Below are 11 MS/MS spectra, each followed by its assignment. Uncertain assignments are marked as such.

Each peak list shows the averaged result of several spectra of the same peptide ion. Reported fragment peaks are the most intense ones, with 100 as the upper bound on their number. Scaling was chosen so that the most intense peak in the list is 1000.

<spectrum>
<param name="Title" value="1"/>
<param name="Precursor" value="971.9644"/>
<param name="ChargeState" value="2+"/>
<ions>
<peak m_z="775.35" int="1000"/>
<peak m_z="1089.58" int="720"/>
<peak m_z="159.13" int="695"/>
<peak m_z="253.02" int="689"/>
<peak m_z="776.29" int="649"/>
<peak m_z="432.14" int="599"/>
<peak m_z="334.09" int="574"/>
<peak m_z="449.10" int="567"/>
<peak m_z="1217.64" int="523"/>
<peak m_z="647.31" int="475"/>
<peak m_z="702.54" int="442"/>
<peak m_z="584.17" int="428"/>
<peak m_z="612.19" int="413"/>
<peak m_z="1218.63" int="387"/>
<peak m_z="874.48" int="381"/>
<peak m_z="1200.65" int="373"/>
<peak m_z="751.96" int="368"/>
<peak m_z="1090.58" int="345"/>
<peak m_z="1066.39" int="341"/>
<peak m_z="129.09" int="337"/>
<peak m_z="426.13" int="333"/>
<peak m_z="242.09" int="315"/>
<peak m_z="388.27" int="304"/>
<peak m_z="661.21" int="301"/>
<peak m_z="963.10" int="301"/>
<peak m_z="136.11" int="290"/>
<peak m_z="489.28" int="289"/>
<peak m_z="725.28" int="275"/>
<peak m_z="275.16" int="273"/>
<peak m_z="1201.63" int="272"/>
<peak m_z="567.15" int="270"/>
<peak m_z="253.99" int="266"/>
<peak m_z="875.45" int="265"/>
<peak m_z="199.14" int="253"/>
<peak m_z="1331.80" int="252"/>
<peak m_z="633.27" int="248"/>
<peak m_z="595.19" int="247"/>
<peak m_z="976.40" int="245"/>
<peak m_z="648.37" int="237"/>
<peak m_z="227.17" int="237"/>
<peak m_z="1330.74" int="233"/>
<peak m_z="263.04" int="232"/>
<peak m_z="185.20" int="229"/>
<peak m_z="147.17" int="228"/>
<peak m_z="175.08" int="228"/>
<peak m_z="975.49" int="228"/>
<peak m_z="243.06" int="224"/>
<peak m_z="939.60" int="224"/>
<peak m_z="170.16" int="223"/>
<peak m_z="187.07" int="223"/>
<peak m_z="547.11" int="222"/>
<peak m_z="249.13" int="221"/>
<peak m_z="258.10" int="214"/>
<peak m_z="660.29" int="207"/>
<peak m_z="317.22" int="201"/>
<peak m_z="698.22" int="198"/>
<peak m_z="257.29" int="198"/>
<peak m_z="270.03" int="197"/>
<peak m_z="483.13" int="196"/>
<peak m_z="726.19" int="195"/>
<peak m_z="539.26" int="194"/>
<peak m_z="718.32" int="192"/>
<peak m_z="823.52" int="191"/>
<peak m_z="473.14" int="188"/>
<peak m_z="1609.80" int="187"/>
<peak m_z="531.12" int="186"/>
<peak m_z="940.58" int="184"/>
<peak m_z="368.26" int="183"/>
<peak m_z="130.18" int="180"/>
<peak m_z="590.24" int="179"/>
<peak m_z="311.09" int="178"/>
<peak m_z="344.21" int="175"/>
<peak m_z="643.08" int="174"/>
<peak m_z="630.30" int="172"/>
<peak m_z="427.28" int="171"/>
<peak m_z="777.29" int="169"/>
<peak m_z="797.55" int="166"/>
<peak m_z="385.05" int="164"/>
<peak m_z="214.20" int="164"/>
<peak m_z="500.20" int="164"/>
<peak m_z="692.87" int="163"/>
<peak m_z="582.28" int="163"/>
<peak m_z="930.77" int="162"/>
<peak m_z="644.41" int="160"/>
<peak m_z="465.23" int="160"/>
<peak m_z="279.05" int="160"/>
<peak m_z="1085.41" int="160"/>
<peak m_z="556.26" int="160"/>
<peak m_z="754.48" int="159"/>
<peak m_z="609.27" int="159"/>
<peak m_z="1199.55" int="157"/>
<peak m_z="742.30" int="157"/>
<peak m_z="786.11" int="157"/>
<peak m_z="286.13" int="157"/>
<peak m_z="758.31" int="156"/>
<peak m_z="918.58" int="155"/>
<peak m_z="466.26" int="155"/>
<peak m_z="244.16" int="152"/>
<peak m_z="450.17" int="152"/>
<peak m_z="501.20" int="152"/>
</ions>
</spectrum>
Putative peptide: WM(ox)DYIQN(deam)TVGAGTTLQK
Posterior probability: 55%
Other contenders: WM(ox)DYIQ(deam)NTVGAGTTLQK - 40%
Annotated peaks, taking the likeliest candidate: 147.17 -> y1; 275.16 -> y2; 388.27 -> y3; 489.28 -> y4; 590.24 -> y5; 647.31 -> y6; 718.32 -> y7; 775.35 -> y8; 874.48 -> y9; 975.49 -> y10; 1090.58 -> y11; 1218.63 -> y12; 1331.80 -> y13; 1609.80 -> y15; 334.09 -> b2; 449.10 -> b3; 612.19 -> b4; 725.28 -> b5; 129.09 -> y1-H2O; 258.10 -> y2-NH3; 630.30 -> y6-NH3; 584.17 -> a4; 963.10 -> precursor-H2O(2+); 136.11 -> imm(Y); 450.17 -> b3 iso1; 648.37 -> y6 iso1; 776.29 -> y8 iso1; 875.45 -> y9 iso1

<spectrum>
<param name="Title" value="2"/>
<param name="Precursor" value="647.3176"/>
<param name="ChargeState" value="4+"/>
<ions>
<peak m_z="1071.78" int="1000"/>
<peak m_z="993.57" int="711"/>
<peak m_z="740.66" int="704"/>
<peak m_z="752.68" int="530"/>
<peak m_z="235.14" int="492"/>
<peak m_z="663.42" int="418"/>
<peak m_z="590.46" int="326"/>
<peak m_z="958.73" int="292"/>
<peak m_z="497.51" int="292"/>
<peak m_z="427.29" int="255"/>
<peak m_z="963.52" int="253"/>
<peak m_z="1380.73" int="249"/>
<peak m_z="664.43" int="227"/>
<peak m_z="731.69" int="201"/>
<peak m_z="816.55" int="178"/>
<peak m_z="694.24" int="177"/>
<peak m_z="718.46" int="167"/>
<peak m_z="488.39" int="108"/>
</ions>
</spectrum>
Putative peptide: YAPLPEDLHAVSNWSGTHEVHAR
Posterior probability: 90%
Annotated peaks: 993.57 -> y9; 497.51 -> y9(2+); 590.46 -> y10(2+); 1380.73 -> y12; 740.66 -> y13(2+); 958.73 -> y17(2+); 1071.78 -> y19(2+); 752.68 -> y20(3+); 235.14 -> b2; 731.69 -> y13-H2O(2+); 427.29 -> b4-H2O

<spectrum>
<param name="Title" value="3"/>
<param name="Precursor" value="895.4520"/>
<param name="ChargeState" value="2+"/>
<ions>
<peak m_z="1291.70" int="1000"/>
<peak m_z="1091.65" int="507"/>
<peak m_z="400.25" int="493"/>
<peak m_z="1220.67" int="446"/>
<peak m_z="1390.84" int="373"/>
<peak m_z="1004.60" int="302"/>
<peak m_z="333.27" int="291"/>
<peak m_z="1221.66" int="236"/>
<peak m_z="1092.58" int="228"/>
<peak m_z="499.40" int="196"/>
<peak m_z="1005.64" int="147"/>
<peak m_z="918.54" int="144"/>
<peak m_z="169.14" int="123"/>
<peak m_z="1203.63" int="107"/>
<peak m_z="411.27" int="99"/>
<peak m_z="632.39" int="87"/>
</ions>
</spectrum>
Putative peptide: VTAQVAESSELNEVWK
Posterior probability: 90%
Annotated peaks: 333.27 -> y2; 1004.60 -> y8; 1091.65 -> y9; 1220.67 -> y10; 1291.70 -> y11; 1390.84 -> y12; 400.25 -> b4; 499.40 -> b5; 1203.63 -> y10-NH3; 1005.64 -> y8 iso1; 1092.58 -> y9 iso1; 1221.66 -> y10 iso1

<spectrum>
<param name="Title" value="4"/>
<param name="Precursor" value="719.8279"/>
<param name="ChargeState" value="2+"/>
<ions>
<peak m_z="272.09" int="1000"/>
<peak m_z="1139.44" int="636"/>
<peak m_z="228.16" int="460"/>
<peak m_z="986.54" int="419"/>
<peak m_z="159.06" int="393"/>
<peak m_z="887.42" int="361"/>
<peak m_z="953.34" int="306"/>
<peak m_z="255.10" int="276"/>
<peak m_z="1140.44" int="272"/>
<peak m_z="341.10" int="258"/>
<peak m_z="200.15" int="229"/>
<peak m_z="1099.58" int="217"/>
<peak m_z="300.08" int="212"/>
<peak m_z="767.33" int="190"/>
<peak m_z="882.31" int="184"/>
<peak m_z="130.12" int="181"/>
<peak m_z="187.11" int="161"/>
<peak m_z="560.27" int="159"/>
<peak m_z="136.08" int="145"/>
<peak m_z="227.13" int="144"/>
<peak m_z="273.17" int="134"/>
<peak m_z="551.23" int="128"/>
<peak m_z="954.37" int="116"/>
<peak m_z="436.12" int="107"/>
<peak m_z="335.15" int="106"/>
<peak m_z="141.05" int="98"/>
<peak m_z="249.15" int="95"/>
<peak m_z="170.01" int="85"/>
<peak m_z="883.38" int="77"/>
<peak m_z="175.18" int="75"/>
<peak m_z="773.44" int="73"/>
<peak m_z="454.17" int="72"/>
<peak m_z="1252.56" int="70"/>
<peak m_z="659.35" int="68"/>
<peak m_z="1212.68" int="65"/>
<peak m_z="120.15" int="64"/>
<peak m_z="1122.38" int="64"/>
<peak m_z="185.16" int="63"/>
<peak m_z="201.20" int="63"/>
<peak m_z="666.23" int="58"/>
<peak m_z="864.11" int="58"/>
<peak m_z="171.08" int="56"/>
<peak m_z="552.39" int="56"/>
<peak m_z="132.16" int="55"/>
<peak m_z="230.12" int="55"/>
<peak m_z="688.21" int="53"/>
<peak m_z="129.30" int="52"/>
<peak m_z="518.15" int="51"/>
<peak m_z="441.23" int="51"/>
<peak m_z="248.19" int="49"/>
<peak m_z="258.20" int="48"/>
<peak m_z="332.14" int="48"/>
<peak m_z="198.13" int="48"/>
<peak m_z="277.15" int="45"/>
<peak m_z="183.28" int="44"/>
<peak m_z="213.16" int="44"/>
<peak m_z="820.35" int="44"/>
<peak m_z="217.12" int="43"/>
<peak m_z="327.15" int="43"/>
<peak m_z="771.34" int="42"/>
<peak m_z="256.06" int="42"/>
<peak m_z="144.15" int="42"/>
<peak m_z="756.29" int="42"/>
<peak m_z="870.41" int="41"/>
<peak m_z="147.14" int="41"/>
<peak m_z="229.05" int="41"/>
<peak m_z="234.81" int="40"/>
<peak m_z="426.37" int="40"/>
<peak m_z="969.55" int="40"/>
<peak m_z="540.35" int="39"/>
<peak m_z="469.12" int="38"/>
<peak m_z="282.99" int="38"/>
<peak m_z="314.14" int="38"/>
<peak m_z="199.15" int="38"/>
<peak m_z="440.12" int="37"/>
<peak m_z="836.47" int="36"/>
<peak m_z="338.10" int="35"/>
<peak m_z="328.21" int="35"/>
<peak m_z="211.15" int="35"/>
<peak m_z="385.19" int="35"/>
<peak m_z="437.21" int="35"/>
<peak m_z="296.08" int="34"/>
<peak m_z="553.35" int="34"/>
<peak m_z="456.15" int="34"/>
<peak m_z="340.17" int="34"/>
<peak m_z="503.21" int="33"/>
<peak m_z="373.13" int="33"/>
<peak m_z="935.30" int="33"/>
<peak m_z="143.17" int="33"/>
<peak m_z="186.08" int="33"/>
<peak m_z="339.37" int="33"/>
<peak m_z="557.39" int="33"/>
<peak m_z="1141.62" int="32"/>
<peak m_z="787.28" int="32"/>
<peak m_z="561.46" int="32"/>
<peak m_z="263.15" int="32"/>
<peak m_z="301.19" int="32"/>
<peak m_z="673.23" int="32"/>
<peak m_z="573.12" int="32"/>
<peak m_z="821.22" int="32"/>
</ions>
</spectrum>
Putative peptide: WIWADTDDTSTK
Posterior probability: 99%
Annotated peaks: 147.14 -> y1; 248.19 -> y2; 335.15 -> y3; 436.12 -> y4; 551.23 -> y5; 666.23 -> y6; 767.33 -> y7; 882.31 -> y8; 953.34 -> y9; 1139.44 -> y10; 1252.56 -> y11; 300.08 -> b2; 557.39 -> b4; 773.44 -> b6; 130.12 -> y1-NH3; 230.12 -> y2-H2O; 935.30 -> y9-H2O; 1122.38 -> y10-NH3; 870.41 -> b7-H2O; 272.09 -> a2; 437.21 -> y4 iso1; 552.39 -> y5 iso1; 883.38 -> y8 iso1; 954.37 -> y9 iso1; 1140.44 -> y10 iso1

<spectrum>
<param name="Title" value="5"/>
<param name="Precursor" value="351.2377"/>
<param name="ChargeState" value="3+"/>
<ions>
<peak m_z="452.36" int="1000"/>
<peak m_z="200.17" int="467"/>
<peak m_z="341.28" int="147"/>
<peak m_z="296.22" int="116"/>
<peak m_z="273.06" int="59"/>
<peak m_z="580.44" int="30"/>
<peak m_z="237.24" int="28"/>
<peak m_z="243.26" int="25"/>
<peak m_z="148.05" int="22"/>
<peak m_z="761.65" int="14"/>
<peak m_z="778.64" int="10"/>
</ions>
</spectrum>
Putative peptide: VRPVINLIK
Posterior probability: 60%
Other contenders: something else - 40%
Annotated peaks: 452.36 -> b4; 243.26 -> y2-NH3; 341.28 -> y6-H2O(2+)

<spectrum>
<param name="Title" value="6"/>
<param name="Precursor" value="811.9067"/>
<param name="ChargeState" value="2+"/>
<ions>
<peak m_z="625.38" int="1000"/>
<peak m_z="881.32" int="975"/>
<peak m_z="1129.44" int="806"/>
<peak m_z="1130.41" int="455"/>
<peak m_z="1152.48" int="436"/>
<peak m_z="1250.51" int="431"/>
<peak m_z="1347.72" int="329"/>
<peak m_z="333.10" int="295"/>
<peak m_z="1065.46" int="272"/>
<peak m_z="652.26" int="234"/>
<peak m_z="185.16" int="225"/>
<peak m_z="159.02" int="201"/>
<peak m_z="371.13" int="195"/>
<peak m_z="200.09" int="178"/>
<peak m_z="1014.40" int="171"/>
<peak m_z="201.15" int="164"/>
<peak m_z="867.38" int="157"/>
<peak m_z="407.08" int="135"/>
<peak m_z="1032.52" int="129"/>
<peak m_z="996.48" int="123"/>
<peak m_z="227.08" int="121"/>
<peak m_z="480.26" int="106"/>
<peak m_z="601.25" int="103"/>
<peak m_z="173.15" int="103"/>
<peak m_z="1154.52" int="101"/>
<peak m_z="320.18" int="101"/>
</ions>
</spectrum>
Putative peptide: YLPPSAIGEASGFDAK
Posterior probability: 90%
Annotated peaks: 333.10 -> y3; 480.26 -> y4; 881.32 -> y9; 1065.46 -> y11; 1152.48 -> y12; 625.38 -> y13(2+); 200.09 -> y2-H2O; 601.25 -> a6

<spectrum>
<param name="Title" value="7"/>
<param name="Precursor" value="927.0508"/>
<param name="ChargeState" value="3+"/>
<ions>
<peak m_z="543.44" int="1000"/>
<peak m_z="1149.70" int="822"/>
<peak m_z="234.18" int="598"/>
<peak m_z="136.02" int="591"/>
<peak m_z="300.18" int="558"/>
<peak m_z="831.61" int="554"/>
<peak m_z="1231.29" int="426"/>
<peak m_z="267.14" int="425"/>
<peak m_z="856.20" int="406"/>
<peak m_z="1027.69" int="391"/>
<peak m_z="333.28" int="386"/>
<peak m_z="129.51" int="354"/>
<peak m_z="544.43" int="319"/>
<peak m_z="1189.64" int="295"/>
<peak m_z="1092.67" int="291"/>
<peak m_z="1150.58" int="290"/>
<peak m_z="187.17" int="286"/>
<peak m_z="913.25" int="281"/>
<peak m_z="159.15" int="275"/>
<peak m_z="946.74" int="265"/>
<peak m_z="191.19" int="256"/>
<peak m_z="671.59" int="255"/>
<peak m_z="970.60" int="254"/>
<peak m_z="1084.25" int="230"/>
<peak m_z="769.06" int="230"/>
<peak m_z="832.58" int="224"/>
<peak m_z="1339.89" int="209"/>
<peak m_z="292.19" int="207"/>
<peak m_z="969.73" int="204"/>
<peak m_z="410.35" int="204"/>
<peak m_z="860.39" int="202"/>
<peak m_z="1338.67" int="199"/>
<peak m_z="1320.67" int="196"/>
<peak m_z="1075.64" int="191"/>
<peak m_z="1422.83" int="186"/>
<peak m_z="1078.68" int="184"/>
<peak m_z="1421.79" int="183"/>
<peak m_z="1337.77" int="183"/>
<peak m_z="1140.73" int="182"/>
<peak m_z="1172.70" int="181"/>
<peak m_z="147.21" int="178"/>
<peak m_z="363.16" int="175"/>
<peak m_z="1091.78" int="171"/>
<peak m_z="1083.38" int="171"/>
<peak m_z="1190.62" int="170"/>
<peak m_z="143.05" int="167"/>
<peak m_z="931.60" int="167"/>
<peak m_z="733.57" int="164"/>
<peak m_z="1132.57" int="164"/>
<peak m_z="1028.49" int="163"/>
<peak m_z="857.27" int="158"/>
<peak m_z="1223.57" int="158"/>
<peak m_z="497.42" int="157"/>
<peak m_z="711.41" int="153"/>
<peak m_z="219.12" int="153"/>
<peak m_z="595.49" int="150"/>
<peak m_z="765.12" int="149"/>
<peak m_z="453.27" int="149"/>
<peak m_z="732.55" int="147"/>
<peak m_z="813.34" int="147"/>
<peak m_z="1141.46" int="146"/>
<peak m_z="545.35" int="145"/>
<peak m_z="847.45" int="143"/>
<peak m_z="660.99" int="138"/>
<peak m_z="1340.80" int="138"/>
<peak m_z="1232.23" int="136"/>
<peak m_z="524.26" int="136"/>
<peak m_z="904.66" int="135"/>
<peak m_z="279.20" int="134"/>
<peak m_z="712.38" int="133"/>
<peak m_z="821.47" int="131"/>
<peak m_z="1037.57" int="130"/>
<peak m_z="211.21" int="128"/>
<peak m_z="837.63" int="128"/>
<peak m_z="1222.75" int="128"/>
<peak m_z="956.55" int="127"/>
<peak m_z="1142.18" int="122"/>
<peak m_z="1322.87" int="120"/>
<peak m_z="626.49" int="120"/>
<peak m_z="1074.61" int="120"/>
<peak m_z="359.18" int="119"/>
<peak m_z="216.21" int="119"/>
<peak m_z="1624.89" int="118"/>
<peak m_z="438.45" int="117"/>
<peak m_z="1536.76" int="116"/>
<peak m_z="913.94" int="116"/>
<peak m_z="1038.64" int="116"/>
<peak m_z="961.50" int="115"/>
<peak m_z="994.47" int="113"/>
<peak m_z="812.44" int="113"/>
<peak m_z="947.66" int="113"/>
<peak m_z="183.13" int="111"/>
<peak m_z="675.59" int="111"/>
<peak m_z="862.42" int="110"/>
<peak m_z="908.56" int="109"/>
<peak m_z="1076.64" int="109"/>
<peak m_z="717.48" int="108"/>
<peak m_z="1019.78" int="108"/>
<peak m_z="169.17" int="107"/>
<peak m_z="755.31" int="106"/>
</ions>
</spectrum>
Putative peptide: VSMYDEDNN(deam)SSDTMNEDC(cam)KPIVSK
Posterior probability: 70%
Other contenders: VSMYDEDN(deam)NSSDTMNEDC(cam)KPIVSK - 30%
Annotated peaks, taking the likeliest candidate: 147.21 -> y1; 234.18 -> y2; 333.28 -> y3; 543.44 -> y5; 671.59 -> y6; 831.61 -> y7; 1075.64 -> y9; 1189.64 -> y10; 595.49 -> y10(2+); 1320.67 -> y11; 660.99 -> y11(2+); 1421.79 -> y12; 711.41 -> y12(2+); 1536.76 -> y13; 769.06 -> y13(2+); 812.44 -> y14(2+); 856.20 -> y15(2+); 970.60 -> y17(2+); 1027.69 -> y18(2+); 1092.67 -> y19(2+); 1149.70 -> y20(2+); 1231.29 -> y21(2+); 187.17 -> b2; 216.21 -> y2-H2O; 169.17 -> b2-H2O; 300.18 -> b3-H2O; 908.56 -> b16-H2O(2+); 159.15 -> a2; 453.27 -> a4; 136.02 -> imm(Y); 544.43 -> y5 iso1; 832.58 -> y7 iso1; 1076.64 -> y9 iso1; 1190.62 -> y10 iso1; 1422.83 -> y12 iso1

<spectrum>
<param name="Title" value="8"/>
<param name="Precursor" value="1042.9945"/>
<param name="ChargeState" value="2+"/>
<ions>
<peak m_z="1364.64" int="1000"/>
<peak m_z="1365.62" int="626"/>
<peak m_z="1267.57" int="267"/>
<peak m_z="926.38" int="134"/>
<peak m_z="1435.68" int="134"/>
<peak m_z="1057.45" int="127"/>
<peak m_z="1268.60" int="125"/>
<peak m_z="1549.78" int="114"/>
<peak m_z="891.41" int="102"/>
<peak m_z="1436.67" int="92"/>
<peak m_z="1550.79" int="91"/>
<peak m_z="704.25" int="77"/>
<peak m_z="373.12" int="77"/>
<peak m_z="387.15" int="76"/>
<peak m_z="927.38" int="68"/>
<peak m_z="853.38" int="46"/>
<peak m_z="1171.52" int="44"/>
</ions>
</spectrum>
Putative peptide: YTDGVNAPPLMVENAGHSGR
Posterior probability: 90%
Annotated peaks: 926.38 -> y9; 1057.45 -> y10; 1267.57 -> y12; 1364.64 -> y13; 1435.68 -> y14; 1549.78 -> y15; 853.38 -> y17(2+); 704.25 -> b7-NH3; 927.38 -> y9 iso1; 1268.60 -> y12 iso1; 1365.62 -> y13 iso1; 1436.67 -> y14 iso1; 1550.79 -> y15 iso1

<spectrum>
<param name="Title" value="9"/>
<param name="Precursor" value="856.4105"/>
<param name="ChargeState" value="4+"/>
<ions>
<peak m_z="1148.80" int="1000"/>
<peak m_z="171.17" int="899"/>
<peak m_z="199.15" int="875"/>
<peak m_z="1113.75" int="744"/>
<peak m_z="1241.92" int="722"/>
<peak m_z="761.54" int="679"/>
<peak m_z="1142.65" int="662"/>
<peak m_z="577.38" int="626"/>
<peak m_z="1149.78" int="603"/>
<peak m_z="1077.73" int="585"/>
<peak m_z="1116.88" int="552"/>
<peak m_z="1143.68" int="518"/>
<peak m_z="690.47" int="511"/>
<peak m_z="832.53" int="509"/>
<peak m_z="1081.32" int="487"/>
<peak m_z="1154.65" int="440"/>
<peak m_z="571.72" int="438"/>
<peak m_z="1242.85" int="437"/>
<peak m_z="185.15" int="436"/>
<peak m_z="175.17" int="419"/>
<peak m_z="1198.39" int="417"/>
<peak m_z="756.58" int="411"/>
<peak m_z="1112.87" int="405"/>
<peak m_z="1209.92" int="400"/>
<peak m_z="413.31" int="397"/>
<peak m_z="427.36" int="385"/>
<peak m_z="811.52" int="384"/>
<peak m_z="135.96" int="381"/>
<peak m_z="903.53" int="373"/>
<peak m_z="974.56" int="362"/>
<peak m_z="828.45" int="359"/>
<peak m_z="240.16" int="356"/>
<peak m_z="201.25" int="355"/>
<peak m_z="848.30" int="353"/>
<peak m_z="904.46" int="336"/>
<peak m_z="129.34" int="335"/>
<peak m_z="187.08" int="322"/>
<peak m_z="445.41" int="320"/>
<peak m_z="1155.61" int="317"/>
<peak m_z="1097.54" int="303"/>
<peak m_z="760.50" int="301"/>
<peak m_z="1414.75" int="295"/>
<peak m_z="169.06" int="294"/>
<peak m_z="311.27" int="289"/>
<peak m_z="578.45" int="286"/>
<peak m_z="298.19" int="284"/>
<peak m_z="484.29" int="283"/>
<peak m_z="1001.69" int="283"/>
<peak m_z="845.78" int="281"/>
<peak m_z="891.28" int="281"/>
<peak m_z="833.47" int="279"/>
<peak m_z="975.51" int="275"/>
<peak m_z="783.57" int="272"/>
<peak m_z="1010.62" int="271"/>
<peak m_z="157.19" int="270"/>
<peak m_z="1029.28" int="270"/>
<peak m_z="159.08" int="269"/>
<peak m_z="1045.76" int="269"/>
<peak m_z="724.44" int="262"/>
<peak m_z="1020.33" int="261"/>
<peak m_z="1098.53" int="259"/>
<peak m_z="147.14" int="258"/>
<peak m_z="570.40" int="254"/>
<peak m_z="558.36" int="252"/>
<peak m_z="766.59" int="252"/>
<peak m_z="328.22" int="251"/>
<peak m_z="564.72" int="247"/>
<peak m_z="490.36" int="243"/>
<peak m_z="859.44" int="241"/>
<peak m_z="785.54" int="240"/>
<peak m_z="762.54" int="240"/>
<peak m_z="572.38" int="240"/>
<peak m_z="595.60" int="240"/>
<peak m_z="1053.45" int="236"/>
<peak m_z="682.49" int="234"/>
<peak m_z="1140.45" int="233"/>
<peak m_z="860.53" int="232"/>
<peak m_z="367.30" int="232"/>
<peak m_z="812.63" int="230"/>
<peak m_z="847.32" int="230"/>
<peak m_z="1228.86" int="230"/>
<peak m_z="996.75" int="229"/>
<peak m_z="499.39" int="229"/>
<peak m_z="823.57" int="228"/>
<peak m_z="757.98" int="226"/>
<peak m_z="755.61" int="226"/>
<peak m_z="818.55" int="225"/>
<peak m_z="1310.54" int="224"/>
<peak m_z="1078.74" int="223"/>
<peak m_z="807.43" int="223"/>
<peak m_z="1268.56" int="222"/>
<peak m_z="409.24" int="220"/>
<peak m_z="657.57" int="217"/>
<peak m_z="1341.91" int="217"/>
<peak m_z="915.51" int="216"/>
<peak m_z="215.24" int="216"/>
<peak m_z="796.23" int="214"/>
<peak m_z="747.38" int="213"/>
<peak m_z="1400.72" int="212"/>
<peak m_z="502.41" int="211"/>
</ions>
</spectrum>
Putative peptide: VVVDLGSAAESVAADEEAHATPLHEIESLC(cam)M(ox)R
Posterior probability: 99%
Annotated peaks: 175.17 -> y1; 682.49 -> y5; 811.52 -> y6; 1053.45 -> y8; 1400.72 -> y11; 1020.33 -> y17(2+); 1077.73 -> y18(2+); 1112.87 -> y19(2+); 1148.80 -> y20(2+); 1198.39 -> y21(2+); 1241.92 -> y22(2+); 828.45 -> y22(3+); 1341.91 -> y24(2+); 199.15 -> b2; 298.19 -> b3; 413.31 -> b4; 1116.88 -> b23(2+); 1414.75 -> b28(2+); 157.19 -> y1-H2O; 1010.62 -> b11-H2O; 171.17 -> a2; 812.63 -> y6 iso1

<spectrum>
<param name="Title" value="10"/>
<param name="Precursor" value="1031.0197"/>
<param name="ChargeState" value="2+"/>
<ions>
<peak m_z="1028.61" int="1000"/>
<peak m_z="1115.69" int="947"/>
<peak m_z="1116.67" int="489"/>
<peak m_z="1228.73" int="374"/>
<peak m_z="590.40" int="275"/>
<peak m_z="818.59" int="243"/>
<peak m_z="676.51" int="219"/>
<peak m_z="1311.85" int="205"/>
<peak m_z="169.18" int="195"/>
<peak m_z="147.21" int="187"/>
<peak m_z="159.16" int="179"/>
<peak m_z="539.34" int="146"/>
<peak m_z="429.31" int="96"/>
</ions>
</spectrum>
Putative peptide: VQVETEM(ox)LSPIDLAASWR
Posterior probability: 90%
Annotated peaks: 590.40 -> y5; 818.59 -> y7; 1028.61 -> y9; 1115.69 -> y10; 1228.73 -> y11; 539.34 -> b5-H2O; 159.16 -> imm(W); 1116.67 -> y10 iso1

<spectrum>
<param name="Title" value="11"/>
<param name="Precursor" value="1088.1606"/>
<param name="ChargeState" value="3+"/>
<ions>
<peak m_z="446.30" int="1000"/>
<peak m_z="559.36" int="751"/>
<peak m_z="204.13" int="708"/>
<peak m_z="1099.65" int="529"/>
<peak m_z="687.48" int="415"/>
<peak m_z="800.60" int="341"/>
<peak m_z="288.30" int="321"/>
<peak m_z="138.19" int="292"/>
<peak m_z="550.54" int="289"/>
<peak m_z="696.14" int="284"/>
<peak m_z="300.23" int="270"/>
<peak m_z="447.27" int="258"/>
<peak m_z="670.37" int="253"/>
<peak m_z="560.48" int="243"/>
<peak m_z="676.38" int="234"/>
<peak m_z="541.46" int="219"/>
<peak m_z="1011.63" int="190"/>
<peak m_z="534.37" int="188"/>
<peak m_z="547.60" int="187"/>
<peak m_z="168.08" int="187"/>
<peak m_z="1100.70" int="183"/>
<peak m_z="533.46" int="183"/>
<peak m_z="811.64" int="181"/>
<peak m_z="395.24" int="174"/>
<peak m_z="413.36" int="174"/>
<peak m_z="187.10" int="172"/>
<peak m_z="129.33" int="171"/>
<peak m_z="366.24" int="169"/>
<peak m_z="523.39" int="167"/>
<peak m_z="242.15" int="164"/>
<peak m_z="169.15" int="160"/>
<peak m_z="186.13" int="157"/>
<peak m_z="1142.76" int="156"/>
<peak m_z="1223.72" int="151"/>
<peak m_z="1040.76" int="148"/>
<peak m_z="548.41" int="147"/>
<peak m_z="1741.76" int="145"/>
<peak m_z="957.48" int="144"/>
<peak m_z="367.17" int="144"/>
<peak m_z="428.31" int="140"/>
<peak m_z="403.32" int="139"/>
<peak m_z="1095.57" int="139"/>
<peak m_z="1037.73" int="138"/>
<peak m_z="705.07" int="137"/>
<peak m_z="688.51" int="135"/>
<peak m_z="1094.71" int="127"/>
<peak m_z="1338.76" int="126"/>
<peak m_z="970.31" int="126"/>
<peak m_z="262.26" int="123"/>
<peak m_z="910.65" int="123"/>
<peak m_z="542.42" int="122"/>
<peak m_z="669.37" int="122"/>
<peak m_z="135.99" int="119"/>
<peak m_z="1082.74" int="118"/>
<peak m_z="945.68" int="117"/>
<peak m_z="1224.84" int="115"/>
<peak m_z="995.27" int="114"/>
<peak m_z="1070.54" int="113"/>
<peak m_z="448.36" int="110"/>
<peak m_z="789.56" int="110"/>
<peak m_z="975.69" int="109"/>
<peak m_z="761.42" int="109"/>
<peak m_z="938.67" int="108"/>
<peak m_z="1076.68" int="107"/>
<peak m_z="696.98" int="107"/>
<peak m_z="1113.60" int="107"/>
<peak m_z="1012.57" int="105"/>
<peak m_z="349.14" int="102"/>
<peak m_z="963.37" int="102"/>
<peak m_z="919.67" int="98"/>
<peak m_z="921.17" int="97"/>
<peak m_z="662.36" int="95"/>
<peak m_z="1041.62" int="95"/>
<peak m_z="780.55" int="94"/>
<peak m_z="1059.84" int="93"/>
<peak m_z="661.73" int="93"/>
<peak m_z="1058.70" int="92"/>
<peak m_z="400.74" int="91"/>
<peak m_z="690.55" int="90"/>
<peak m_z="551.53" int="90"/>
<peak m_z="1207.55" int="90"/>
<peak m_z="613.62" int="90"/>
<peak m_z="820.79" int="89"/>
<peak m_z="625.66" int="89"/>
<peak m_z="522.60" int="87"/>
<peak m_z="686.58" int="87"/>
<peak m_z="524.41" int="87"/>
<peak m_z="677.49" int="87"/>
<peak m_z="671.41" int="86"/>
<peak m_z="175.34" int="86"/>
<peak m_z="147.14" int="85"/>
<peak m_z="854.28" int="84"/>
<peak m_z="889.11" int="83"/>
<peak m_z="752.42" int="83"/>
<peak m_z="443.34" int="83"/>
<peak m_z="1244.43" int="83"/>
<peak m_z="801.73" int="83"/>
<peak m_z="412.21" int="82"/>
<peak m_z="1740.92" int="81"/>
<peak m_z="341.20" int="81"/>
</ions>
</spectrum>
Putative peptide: VYAHAHDYHINSISN(deam)NSDGETFISADDLR
Posterior probability: 45%
Other contenders: VYAHAHDYHINSISNN(deam)SDGETFISADDLR - 30%; VYAHAHDYHIN(deam)SISNNSDGETFISADDLR - 25%
Annotated peaks, taking the likeliest candidate: 288.30 -> y2; 403.32 -> y3; 676.38 -> y6; 789.56 -> y7; 395.24 -> y7(2+); 1223.72 -> y11; 1338.76 -> y12; 1741.76 -> y16; 957.48 -> b8; 1207.55 -> b10; 705.07 -> b12(2+); 1113.60 -> b20(2+); 1011.63 -> b18-H2O(2+); 761.42 -> b13(2+) or y14-H2O(2+); 135.99 -> imm(Y); 677.49 -> y6 iso1; 1224.84 -> y11 iso1

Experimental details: The sample derives from Zea mays. Fragmentation technique: HCD. Fragments were measured at unit resolution, so match them within 0.5 m/z.